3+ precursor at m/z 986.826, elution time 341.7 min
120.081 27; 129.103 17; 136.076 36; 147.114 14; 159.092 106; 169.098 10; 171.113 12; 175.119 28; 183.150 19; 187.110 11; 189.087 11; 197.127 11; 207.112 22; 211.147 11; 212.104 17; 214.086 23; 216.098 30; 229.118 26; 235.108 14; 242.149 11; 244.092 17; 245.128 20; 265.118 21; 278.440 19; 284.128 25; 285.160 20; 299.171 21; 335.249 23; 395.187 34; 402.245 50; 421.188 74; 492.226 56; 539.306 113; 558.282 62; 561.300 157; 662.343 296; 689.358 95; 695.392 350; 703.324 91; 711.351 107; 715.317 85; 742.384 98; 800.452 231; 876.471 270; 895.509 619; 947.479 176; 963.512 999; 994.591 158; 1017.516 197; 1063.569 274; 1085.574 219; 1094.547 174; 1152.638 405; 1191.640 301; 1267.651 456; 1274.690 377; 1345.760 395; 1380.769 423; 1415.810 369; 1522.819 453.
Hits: {"AYWASEAEQVATEAALDSAVSLGVHAVGR": "probable, 90%"}
Share of listed intensity explained: 41%
Backbone bonds with an ion: 13 of 28
From protein: GPI mannosyltransferase 2 (BN1205_017520, V4ZMD5)
Order not fixed by the main ion series: A1-Y2, S5-E13, S18-A19, S21-L22, G23-V24, A26-G28
Peaks accounted for: 175.119 (y1 +R) | 402.245 (y4 +AVG) | 539.306 (y5 +H) | 695.392 (y7 +GV) | 895.509 (y9 +SL) | 994.591 (y10 +V) | 1152.638 (y12 +SA) | 1267.651 (y13 +D) | 1380.769 (y14 +L) | 1522.819 (y16 +AA) | 235.108 (b2 +AY) | 421.188 (b3 +W) | 492.226 (b4 +A) | 1017.516 (y21-NH3²⁺) | 207.112 (a2) | 169.098 (internal VS-H2O) | 171.113 (internal VA) | 187.110 (internal VS) | 229.118 (internal LD) | 299.171 (internal QVA) | 136.076 (imm(Y)) | 159.092 (imm(W))

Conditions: Species in the dataset: Homo sapiens and Toxoplasma gondii RH. The sample: strain: RH AP2XII-1 mAID / AP2XI-2 mAID; material: infected human foreskin fibroblast cells; genotype: AP2XII-1 and AP2XI-2 conditional double knockdown (auxin-inducible degron); treatment: indole-3-acetic acid (AP2 depletion); time: 48 h; medium: DMEM with 10% fetal bovine serum. Digestion of the proteins employed trypsin. Source instrument: Q Exactive HF.